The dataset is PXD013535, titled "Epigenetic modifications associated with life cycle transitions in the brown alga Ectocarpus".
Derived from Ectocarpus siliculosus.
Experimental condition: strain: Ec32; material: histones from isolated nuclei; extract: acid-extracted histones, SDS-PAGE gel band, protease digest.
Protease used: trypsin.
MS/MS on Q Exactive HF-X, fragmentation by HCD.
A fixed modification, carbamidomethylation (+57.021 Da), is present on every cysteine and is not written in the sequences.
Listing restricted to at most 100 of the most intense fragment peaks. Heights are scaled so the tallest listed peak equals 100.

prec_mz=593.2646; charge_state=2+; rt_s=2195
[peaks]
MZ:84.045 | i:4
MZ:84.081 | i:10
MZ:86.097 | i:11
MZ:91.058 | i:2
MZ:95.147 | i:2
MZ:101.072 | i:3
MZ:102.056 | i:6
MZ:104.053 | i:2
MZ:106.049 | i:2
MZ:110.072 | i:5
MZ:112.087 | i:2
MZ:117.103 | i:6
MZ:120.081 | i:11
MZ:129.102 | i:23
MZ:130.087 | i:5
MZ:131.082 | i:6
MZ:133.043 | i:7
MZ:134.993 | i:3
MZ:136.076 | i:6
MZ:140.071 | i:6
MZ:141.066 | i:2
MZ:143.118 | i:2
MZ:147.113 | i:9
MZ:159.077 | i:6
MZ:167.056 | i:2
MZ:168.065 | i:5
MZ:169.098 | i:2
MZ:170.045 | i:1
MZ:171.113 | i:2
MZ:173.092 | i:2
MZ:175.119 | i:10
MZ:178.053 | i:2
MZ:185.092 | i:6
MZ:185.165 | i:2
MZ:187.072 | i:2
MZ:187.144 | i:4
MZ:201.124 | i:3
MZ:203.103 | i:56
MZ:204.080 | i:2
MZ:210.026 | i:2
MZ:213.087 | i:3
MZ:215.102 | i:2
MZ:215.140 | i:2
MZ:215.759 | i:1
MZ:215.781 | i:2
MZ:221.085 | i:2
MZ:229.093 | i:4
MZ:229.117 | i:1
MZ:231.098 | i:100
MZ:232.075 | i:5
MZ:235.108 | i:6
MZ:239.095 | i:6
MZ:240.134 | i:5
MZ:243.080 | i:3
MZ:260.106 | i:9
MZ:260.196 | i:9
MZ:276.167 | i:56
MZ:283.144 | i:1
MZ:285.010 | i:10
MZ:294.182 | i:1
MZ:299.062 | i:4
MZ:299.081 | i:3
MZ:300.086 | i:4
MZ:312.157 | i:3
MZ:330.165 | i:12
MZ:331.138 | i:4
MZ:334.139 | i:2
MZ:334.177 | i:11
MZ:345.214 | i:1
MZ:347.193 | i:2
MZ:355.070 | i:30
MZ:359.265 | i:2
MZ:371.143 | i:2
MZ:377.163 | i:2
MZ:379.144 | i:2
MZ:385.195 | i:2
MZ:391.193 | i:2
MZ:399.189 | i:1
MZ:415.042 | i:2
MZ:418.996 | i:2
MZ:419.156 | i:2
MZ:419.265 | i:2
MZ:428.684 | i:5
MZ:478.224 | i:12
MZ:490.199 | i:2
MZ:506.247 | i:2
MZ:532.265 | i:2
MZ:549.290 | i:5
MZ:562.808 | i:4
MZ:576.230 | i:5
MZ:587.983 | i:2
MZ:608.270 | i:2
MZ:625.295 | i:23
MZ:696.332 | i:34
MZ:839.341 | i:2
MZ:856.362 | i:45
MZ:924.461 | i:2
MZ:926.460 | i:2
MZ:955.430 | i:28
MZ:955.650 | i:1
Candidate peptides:
1. TEVCAFSDTR: 99%
Modified residues: only the fixed ones | Chemical formula: C48H76N14O19S | Calculated monoisotopic mass: 1184.5132 Da | Mass error: +1.2 ppm | Share of listed intensity explained: 61% | Cleavages seen: 8 of 9 | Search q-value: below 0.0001 | Source protein: Large ribosomal subunit protein eL24-related N-terminal domain-containing protein (Esi_0136_0063, D7FJT2) | Precursor neutral mass: 1184.515 Da
Assignments: 84.045 immonium E-H2O | 102.056 immonium E | 112.087 immonium R-NH3 | 120.081 immonium F | 133.043 immonium C(cam) | 175.119 y1 | 201.124 internal EV-CO | 203.103 a2 | 204.080 internal CA-CO | 213.087 b2-H2O | 229.117 internal EV | 231.098 b2 | 232.075 internal CA | 235.108 internal FS | 260.106 internal VC | 276.167 y2 | 312.157 b3-H2O | 330.165 b3 | 379.144 internal CAF | 391.193 y3 | 428.684 y7++ | 478.224 y4 | 490.199 b4 | 608.270 y5-NH3 | 625.295 y5 | 696.332 y6 | 839.341 y7-NH3 | 856.362 y7 | 955.430 y8